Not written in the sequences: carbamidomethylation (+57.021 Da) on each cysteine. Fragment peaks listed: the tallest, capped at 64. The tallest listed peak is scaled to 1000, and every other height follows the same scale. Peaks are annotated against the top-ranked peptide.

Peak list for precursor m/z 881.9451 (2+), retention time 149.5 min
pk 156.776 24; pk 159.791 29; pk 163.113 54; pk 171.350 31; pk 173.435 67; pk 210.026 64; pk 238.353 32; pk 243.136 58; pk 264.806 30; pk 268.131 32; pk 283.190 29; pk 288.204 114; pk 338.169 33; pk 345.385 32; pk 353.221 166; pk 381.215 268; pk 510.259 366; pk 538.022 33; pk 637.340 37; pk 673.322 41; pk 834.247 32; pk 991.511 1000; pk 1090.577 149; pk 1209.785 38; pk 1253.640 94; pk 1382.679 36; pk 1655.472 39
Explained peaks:
| m/z | ion |
|---|---|
| 288.204 | y2+ |
| 991.511 | y8+ |
| 1090.577 | y9+ |
| 1253.640 | y10+ |
| 1382.679 | y11+ |
| 268.131 | b3+ |
| 381.215 | b4+ |
| 510.259 | b5+ |
| 673.322 | b6+ |
| 353.221 | a4+ |
| 243.136 | int(IE) |
Suggested sequence: IN[-17.0265]GIEYVPFMNVDLR (weak, 40%)
Measured neutral mass: 1761.876 Da

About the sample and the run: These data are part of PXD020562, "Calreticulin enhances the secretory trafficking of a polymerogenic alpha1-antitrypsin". The sample was sourced from Homo sapiens. Sample conditions: strain: Huh7.5; material: hepatoma cells; treatment: transfected with eYFP-ATZ; extract: GFP-Trap pull-down of eYFP-ATZ. Protein cleavage by trypsin. For these spectra the fragmentation method was HCD.